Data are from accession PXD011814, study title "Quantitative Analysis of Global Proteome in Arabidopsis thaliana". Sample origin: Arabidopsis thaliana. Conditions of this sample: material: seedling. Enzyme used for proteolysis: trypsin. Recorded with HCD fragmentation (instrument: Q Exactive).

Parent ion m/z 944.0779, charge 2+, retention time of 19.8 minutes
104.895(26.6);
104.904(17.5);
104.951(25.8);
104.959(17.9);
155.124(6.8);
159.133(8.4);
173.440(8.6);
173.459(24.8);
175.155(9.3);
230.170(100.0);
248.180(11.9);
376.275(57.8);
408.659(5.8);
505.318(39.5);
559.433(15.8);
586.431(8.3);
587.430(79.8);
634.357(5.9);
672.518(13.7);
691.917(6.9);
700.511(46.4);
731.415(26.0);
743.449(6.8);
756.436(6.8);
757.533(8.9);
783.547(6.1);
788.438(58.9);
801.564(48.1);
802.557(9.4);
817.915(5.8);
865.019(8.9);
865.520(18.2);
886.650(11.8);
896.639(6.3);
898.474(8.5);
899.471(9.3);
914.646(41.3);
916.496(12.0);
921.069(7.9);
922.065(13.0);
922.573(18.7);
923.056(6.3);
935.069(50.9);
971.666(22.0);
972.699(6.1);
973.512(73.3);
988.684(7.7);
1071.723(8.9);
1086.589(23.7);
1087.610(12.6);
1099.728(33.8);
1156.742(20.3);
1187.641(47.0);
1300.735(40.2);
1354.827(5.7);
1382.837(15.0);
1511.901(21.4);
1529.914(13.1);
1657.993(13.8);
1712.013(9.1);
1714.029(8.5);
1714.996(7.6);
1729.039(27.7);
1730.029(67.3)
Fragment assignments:
m/z 376.275: y1
m/z 505.318: y2
m/z 634.357: y3
m/z 731.415: y4
m/z 788.438: y5
m/z 916.496: y6
m/z 973.512: y7
m/z 1086.589: y8
m/z 1187.641: y9
m/z 1300.735: y10
m/z 587.430: b1
m/z 700.511: b2
m/z 801.564: b3
m/z 914.646: b4
m/z 971.666: b5
m/z 1099.728: b6
m/z 1156.742: b7
m/z 1382.837: b9
m/z 691.917: b9(2+)
m/z 1511.901: b10
m/z 756.436: b10(2+)
m/z 898.474: y6-H2O
m/z 899.471: y6-NH3
m/z 783.547: b3-H2O
m/z 896.639: b4-H2O
m/z 559.433: a1
m/z 672.518: a2
m/z 886.650: a4
m/z 1071.723: a6
m/z 935.069: p-H2O(2+)
m/z 230.170: intact tag
Top hit: [+229.1629]-K[+229.1629]ITIGQGPEEK[+229.1629]
Probability: 0.99
Mods: a TMT 6/10/11-plex tag on the N-terminus, a TMT 6/10/11-plex tag on K1 and a TMT 6/10/11-plex tag on K11 | Chemical formula: C76[13C]12H150N17[15N]3O24 | Monoisotopic mass: 1886.1445 Da | Precursor error: -1.7 ppm | Intensity explained: 68% | Backbone bonds with an ion: 10 of 10 | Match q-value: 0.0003